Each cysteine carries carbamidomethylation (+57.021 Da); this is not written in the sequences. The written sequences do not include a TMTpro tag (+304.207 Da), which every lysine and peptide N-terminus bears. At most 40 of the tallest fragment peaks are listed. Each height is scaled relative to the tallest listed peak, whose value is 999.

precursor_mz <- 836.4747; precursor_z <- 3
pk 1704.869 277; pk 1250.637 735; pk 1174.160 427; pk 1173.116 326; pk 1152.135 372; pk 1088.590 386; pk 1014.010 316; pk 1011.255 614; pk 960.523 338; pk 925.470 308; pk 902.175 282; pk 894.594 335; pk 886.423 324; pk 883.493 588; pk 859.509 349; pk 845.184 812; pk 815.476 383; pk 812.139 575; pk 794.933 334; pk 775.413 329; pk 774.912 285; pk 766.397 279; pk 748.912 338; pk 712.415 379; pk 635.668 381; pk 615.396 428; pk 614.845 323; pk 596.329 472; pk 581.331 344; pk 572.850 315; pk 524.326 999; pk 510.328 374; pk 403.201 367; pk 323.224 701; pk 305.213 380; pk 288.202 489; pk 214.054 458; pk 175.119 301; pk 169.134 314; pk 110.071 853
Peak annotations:
y1: 175.119
y2: 288.202
y7: 925.470
y10: 1250.637
b3^2: 524.326
b4^2: 572.850
imm H: 110.071
cleaved tag: 305.213
Proposed sequence: KYFPIPVEHLEEEIR
Conf.: 90%
Chemical formula: C105[13C]14H185N23[15N]4O31; Precursor mass error: -2.3 ppm; Protein: Receptor-type tyrosine-protein phosphatase epsilon (PTPRE, P23469); Residues: 111-125; Species: Homo sapiens; Order not shown by the fragments: K1-F3, P6-E8, H9-E13

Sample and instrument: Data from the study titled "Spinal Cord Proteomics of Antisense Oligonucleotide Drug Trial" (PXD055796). The sample under study is from Homo sapiens. The sample: run type: fraction series; material: spinal cord tissue; extract: high-pH reversed-phase peptide fraction; fraction: 05. Peptides were produced with trypsin as the protease. Mass spectrometer Orbitrap Astral, fragmentation HCD.